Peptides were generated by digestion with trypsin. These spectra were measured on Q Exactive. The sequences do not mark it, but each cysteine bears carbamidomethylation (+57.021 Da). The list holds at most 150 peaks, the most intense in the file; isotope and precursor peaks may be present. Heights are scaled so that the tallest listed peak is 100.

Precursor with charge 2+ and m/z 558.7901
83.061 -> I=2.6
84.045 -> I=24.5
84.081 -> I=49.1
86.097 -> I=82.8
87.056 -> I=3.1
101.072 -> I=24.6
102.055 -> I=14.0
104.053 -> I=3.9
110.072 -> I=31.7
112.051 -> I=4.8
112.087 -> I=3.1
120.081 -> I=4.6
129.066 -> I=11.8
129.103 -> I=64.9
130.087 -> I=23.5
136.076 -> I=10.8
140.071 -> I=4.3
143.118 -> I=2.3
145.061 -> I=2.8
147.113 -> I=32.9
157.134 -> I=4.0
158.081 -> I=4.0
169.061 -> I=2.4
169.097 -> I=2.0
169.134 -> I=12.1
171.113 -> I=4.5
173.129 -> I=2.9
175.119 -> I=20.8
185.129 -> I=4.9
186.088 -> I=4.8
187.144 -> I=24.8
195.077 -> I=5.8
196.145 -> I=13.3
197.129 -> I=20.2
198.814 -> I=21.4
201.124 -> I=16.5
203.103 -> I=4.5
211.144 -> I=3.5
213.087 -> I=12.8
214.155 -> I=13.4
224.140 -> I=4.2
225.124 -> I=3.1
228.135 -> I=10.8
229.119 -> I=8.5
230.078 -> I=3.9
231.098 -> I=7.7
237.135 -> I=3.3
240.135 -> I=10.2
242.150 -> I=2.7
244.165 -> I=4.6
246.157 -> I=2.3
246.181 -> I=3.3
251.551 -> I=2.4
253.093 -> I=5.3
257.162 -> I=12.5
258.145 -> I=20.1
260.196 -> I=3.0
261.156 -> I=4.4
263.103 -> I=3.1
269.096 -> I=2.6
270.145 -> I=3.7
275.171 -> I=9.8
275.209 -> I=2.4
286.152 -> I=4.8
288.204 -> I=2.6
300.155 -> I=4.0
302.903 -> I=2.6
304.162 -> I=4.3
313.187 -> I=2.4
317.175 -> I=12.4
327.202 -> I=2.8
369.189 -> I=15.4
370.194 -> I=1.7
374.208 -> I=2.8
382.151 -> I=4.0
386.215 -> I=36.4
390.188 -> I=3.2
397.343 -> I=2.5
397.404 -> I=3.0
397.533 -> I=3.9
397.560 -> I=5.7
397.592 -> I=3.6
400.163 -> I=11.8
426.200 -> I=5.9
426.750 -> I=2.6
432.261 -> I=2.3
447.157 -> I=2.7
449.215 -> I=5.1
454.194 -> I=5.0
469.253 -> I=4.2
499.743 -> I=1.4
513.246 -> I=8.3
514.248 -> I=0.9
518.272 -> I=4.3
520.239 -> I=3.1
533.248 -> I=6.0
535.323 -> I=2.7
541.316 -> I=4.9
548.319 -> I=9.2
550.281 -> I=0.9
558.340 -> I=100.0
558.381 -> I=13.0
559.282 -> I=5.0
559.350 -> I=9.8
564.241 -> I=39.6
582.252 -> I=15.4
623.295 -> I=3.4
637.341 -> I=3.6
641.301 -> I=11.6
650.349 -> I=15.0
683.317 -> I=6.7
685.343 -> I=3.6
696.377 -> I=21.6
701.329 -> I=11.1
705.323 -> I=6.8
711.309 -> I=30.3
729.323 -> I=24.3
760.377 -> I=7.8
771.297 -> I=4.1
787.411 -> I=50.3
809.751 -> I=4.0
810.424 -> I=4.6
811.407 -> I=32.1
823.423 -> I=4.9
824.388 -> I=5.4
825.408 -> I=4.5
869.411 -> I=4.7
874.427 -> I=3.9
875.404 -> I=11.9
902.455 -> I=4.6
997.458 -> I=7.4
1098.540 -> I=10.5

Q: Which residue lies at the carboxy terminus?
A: Lysine, K.

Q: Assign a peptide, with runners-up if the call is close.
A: ETVHDFIQK
Estimated confidence: 99%

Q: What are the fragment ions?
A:
mz,ion
84.045,immonium E-H2O
84.081,immonium K-NH3
86.097,immonium L/I
101.072,immonium Q
102.055,a1
110.072,immonium H
120.081,immonium F
129.103,y1-H2O
130.087,y1-NH3
147.113,y1
203.103,a2
213.087,b2-H2O
231.098,b2
257.162,y2-H2O
258.145,y2-NH3
275.171,y2
400.163,internal HDF
449.215,b4-H2O
513.246,internal HDFI
514.248,internal HDFI isotope
535.323,y4
564.241,b5-H2O
582.252,b5
650.349,y5
701.329,a6
711.309,b6-H2O
729.323,b6
787.411,y6
824.388,b7-H2O

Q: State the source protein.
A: ABC-2 type transport system permease protein (TPHV1_180046, A0A0B7GXM9, Treponema phagedenis), residues 358 to 366 (shared; other genes: 1).

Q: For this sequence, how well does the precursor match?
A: The calculated m/z is 558.7878, so the error is +4.0 ppm.

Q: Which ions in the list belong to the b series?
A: b2, b5 and b6.